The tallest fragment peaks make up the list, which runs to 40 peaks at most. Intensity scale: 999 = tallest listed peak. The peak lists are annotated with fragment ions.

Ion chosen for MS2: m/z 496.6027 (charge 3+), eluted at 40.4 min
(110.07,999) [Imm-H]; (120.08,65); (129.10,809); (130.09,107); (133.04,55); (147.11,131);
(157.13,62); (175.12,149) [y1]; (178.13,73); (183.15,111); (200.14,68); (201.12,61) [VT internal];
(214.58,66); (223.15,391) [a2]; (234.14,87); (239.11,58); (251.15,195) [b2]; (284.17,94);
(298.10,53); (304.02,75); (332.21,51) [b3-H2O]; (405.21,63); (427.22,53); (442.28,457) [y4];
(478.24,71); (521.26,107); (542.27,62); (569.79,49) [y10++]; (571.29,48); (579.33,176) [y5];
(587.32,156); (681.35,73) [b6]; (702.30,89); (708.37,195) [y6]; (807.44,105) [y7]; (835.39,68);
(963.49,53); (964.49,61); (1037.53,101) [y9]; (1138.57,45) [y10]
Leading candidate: HIVTTEVEHPAVR [99%]
PTMs: none; Molecular formula: C65H106N20O20; Monoisotopic mass: 1486.7892 Da; Intensity explained: 53%; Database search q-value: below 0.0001; From protein: cysteine desulfurase (nifS, A0AAI8QG93); Neutral mass: 1486.786 Da; Order not fixed by the main ion series: H1-I2, T5-E6, P10-V12

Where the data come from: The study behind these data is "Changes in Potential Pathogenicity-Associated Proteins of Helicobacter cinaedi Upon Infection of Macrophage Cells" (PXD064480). Source species: Helicobacter cinaedi CCUG 18818 = ATCC BAA-847. Sample conditions: strain: ATCC BAA-847. The peptides come from proteins digested with trypsin. The peptides were measured on Q Exactive HF.